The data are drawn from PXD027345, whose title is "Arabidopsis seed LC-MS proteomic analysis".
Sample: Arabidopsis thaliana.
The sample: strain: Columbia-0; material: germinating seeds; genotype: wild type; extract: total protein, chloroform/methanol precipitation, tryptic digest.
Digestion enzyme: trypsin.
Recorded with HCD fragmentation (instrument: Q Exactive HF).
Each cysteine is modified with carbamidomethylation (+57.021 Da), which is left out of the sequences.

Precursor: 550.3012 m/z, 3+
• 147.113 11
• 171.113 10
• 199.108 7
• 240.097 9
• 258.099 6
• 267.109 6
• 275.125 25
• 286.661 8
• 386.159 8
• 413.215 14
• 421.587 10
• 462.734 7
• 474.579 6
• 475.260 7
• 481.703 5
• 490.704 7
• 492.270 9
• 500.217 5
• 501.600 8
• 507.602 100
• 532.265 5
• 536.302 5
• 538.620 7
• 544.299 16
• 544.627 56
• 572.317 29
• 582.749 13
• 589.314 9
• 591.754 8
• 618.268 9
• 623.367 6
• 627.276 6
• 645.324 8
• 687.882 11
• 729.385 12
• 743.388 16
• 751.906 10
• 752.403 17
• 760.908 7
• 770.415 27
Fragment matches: 147.11 y_1, 240.10 b_2-H2O, 421.59 y_10+++, 462.73 b_7++, 544.30 precursor-H2O+++, 544.63 precursor-NH3+++, 589.31 b_9++, 623.37 y_10-NH3++, 645.32 b_10-NH3++, 687.88 y_11-NH3++, 743.39 b_12-NH3++, 751.91 b_12++, 752.40 b_12++ 13C
Sequences that fit:
1. [Acetyl]-SQEQPRRPREPVK, strong
Elemental formula: C69H117N25O22
Theoretical neutral mass: 1647.8805 Da
Precursor mass error: +0.8 ppm
Explained intensity: 34%
Backbone bonds with an ion: 4 of 12
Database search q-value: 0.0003
Residues whose order the peaks leave open: S1-E3, Q4-R7, P8-R9, E10-V12